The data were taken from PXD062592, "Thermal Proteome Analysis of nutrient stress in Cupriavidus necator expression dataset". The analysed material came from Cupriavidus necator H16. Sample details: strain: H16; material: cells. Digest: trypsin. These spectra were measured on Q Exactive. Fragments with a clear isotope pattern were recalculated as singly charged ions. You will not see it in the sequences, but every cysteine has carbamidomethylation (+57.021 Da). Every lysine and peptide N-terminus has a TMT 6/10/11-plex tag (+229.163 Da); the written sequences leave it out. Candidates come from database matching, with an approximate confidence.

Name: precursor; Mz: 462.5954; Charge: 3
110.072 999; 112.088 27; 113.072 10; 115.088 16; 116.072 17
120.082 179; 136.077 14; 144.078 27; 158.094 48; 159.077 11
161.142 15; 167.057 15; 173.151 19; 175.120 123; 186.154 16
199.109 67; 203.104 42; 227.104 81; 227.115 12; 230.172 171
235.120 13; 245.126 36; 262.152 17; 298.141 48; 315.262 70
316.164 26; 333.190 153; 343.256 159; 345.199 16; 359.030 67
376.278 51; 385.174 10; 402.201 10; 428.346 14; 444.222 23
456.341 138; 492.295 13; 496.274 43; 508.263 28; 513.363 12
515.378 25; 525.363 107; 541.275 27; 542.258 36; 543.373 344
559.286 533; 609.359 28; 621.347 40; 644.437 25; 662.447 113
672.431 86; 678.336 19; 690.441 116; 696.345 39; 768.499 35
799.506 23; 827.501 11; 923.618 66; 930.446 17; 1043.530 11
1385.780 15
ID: IISFHPEASR (more likely than not); LISFHPEASR (less likely)
Mass alone cannot separate the I and L versions.
Precursor neutral mass: 1384.764 Da
Peak assignments (first sequence):
- imm. H, 110.07
- imm. R-NH3, 112.09
- imm. F, 120.08
- y1-NH3, 158.09
- int. AS, 159.08
- y1, 175.12
- int. PE-CO, 199.11
- int. PE, 227.10
- whole tag, 230.17
- int. HP, 235.12
- y2-NH3, 245.13
- y2, 262.15
- int. PEA, 298.14
- a1, 315.26
- y3-NH3, 316.16
- y3, 333.19
- b1, 343.26
- int. PEAS, 385.17
- a2, 428.35
- y4-H2O, 444.22
- b2, 456.34
- a3, 515.38
- b3-H2O, 525.36
- y5-H2O, 541.28
- y5-NH3, 542.26
- b3, 543.37
- y5, 559.29
- a4, 662.45
- b4-H2O, 672.43
- y6-H2O, 678.34
- b4, 690.44
- y6, 696.35
- a5, 799.51
- b5, 827.50
- y8, 930.45
- y9, 1043.53
- parent, 1385.78